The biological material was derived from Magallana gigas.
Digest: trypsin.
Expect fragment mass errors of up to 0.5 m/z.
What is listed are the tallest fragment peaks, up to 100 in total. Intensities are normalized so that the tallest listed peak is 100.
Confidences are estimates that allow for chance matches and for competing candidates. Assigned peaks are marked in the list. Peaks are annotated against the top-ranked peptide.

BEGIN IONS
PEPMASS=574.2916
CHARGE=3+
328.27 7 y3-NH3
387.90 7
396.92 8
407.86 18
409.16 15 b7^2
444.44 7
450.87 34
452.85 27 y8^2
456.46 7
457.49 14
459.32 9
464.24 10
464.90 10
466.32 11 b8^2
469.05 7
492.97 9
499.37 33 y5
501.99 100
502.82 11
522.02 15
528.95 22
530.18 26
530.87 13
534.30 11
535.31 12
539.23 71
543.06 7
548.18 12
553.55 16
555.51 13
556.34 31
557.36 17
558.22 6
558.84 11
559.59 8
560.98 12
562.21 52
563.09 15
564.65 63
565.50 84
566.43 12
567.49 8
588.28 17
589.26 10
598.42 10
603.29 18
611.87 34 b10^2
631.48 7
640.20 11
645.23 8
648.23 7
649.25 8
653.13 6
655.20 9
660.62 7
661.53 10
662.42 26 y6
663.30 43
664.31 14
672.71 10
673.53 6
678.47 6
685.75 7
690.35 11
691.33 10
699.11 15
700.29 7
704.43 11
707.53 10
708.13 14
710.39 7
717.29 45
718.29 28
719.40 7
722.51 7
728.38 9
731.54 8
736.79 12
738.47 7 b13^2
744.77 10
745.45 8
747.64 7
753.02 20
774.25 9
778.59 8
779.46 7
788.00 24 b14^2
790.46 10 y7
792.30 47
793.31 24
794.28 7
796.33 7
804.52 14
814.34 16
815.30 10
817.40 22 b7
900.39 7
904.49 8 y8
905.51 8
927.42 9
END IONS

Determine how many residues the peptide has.
15 residues in total.

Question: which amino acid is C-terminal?
Residue: lysine (K).

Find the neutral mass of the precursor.
1719.853 Da, found by subtracting 1.00728 from the m/z and multiplying the difference by 3.

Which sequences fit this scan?
DREPYGVNQYGPVVK
Probability: 0.99
Other candidates: none